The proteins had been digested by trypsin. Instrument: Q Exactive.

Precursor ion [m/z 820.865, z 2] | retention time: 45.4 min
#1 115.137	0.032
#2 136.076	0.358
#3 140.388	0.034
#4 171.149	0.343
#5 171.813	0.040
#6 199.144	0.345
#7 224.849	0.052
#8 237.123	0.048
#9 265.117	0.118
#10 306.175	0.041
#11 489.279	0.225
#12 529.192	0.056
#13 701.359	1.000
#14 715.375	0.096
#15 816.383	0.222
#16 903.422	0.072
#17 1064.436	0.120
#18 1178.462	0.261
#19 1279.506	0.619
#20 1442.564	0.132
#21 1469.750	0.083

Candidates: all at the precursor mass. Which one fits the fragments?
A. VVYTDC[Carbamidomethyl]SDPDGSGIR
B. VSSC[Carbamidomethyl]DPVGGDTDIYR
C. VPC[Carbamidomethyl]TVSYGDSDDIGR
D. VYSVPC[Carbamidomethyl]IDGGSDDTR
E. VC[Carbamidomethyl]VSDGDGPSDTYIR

Option A. Matched fragment ions of the b and y series: 8 for A, 0 for B, 0 for C, 0 for D and 0 for E.

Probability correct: 0.99
Ion assignments: 136.076 (imm(Y)), 171.149 (a2+), 199.144 (b2+), 237.123 (int. YT-CO), 265.117 (int. YT), 489.279 (y5+), 701.359 (y7+), 816.383 (y8+), 903.422 (y9+), 1178.462 (y11+), 1279.506 (y12+), 1442.564 (y13+)